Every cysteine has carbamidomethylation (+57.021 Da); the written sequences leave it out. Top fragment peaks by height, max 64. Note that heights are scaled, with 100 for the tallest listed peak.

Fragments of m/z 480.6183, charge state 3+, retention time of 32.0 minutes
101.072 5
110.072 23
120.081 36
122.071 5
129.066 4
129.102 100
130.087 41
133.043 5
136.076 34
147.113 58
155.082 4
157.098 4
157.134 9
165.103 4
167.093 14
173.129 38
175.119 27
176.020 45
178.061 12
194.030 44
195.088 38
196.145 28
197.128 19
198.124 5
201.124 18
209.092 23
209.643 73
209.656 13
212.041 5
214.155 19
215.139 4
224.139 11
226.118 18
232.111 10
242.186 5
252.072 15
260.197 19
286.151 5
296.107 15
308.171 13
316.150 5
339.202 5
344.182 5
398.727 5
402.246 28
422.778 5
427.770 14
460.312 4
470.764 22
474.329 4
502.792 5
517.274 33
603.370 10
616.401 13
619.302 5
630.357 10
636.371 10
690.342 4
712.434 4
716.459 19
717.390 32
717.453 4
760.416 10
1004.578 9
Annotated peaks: y1 +K 147.113, y2 +I 260.197, y4 +SL 460.312, y6 +GV 616.401, y10 1004.578, y10^2+ 502.792, b2 +GH 195.088, b3 +L 308.171, y1-18 129.102, y1-17 130.087, y2-18 242.186, a2 167.093, internal PGA 226.118, H immonium 110.072, Y immonium 136.076
Candidates, best first:
1. GHLKPGAYGVSLIK (firm, 99%)
Modifications: none | Chemical formula: C67H110N18O17 | Mass error: +2.4 ppm | Backbone bonds with an ion: 7 of 13 | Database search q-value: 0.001 | Residues the ladder does not order: G1-H2, P5-Y8, G9-V10, S11-L12

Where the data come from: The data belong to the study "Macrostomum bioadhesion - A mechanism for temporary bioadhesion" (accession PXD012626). The sample derives from Macrostomum lignano. Recorded for this sample: strain: DV1; material: tail tissue; extract: deglycosylated. The digest was prepared with trypsin. Run on Q Exactive, fragmented with HCD.